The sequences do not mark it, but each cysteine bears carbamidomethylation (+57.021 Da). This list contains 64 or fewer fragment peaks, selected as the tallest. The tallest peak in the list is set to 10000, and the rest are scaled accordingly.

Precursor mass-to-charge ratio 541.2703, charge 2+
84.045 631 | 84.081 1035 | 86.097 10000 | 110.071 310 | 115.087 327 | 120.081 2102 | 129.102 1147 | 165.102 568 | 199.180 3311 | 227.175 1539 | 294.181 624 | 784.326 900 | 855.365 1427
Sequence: LLAAGSCDFK
Est. probability: 85%
Mods: only the fixed ones | Chemical formula: C47H76N12O15S | Calculated mass: 1080.5274 Da | Mass error: -1.2 ppm | Intensity explained: 92% | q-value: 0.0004 | Neutral mass: 1080.526 Da | Stretches of unproven order: A4-D8, F9-K10
What each peak is: 84.081 imm. K-17, 86.097 imm. L/I, 120.081 imm. F, 129.102 y1-18, 199.180 a2, 227.175 b2, 294.181 y2, 784.326 y7, 855.365 y8

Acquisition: The sample was prepared from Homo sapiens. Experimental condition: material: neutrophil extracellular trap proteins (nuclease-released); treatment: PMA (phorbol 12-myristate 13-acetate); dose: 50 nM; time: 4 h stimulation; medium: RPMI 1640 with 2% human AB serum. Protein digestion was performed with trypsin. The spectra were recorded on Q Exactive.